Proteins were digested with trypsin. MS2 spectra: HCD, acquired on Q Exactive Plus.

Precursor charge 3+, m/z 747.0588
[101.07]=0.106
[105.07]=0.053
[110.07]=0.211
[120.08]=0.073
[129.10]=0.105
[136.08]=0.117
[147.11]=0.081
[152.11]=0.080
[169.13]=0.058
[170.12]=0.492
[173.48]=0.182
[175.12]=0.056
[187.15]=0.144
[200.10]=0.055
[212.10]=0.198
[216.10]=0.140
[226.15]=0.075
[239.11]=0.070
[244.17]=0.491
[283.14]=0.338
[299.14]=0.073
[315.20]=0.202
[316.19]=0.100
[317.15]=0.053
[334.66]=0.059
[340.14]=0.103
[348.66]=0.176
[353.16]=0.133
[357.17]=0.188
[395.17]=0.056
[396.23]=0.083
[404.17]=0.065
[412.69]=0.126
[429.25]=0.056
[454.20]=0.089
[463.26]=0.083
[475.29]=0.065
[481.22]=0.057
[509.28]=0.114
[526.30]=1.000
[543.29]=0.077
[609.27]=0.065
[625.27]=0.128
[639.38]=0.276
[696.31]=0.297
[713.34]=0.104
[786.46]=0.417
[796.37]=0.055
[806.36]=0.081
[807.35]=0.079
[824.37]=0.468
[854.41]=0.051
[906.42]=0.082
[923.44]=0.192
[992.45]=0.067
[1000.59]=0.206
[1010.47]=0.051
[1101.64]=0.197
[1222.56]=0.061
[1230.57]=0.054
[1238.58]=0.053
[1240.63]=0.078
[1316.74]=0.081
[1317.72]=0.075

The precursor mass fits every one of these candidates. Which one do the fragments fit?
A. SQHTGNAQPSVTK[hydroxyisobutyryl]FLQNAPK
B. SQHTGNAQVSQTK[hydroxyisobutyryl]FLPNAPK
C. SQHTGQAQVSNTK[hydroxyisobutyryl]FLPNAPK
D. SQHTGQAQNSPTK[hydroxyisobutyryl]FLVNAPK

SQHTGNAQVSQTK[hydroxyisobutyryl]FLPNAPK, labeled B. Tally of matched b and y ions: 12 for A, 20 for B, 12 for C and 7 for D.

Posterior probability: 0.90
Peak identities: imm Q at 101.07, imm H at 110.07, imm F at 120.08, y1-H2O at 129.10, y1 at 147.11, internal-AQ at 200.10, internal-PN at 212.10, b2 at 216.10, y2-H2O at 226.15, internal-HT at 239.11, y2 at 244.17, internal-PNA at 283.14, internal-SQT-H2O at 299.14, y3 at 315.20, internal-TK[hydroxyisobutyryl] at 316.19, internal-SQT at 317.15, b7-NH3 2+ at 340.14, b7 2+ at 348.66, b3 at 353.16, internal-LPNA at 396.23, b8-NH3 2+ at 404.17, b8 2+ at 412.69, y4 at 429.25, b4 at 454.20, internal-TK[hydroxyisobutyryl]F at 463.26, internal-K[hydroxyisobutyryl]FL at 475.29, y5-NH3 at 509.28, y5 at 526.30, b6 at 625.27, y6 at 639.38, b7 at 696.31, y7 at 786.46, b8-H2O at 806.36, b8-NH3 at 807.35, b8 at 824.37, b9-NH3 at 906.42, b9 at 923.44, b10-H2O at 992.45, y8 at 1000.59, b10 at 1010.47, y9 at 1101.64, b12-NH3 at 1222.56, y11 at 1316.74